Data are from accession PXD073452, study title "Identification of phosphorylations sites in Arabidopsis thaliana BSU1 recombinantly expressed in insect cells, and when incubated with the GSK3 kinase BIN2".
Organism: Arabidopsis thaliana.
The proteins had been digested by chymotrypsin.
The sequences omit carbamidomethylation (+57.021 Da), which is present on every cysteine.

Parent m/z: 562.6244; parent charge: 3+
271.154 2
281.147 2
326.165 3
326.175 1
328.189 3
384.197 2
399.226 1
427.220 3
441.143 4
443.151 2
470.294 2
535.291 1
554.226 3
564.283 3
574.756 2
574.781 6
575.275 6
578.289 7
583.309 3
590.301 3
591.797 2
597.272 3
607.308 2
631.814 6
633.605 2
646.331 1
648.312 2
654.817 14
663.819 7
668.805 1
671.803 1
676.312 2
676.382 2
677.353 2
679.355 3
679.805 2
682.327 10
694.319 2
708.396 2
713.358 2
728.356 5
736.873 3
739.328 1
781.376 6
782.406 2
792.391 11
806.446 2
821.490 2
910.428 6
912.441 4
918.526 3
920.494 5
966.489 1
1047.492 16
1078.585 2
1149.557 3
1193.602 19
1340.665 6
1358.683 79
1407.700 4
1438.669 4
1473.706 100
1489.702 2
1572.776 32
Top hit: LVDPLTHQ[+0.9840]VKICDF
Certainty: 0.50
Runners-up: LVDPLTHQ[+0.9840]VKLCDF (confidence 0.50)
Explained peaks, assuming the first: 441.14 (y3), 554.23 (y4), 682.33 (y5), 910.43 (y7), 1047.49 (y8), 574.78 (y9(2+)), 1358.68 (y11), 1473.71 (y12), 1572.78 (y13), 328.19 (b3), 1340.67 (y11-H2O), 728.36 (y12-H2O(2+)), 427.22 (int. DPLT)